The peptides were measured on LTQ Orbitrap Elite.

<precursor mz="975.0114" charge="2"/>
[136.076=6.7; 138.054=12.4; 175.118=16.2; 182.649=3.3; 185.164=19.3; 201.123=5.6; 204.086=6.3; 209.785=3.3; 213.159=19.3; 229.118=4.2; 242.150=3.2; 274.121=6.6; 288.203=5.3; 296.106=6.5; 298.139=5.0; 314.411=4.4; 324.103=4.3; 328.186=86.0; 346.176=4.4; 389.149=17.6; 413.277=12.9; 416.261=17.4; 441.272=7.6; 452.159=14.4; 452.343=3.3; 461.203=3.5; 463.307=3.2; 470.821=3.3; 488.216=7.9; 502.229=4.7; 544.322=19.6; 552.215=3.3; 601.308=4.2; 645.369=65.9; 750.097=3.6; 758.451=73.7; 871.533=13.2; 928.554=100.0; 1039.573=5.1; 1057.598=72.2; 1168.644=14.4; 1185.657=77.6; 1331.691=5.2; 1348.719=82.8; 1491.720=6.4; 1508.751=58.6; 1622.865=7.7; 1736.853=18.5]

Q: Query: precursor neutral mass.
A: (m/z − 1.00728) × 2 = 1948.008 Da.

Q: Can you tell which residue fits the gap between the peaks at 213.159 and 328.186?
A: Peak-to-peak difference 115.027; matches aspartate (D), residue mass 115.027.

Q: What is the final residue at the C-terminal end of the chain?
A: R, arginine.

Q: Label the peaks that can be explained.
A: y8 928.554, b3 328.186, y11 1348.719, y10 1185.657, y6 758.451, y9 1057.598, y5 645.369, y12 1508.751, y4 544.322, a2 185.164, b2 213.159, y14 1736.853, internal DLC[+57.0215] 389.149, y3 416.261, y1 175.118, internal C[+57.0215]YQ 452.159, y10-17 1168.644, y7 871.533, a4 413.277, internal VDLC[+57.0215] 488.216, b4 441.272, immonium Y 136.076, internal LC[+57.0215] 274.121, internal C[+57.0215]Y-28 296.106, y12-17 1491.720, internal DL-28 201.123, y2 288.203, y11-17 1331.691, internal C[+57.0215]Y 324.103, internal DL 229.118, b5 601.308, internal DLC[+57.0215]Y 552.215, internal QL 242.150

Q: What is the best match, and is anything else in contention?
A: LVDLC[+57.0215]YQEGIITQQLR
Confidence: secure, 99%

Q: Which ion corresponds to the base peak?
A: m/z 928.554 is due to y8, that is, the last 8 residues (GIITQQLR), charge 1+.

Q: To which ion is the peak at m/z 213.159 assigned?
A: The peak at m/z 213.159 is b2: the first 2 residues (LV), charge 1+.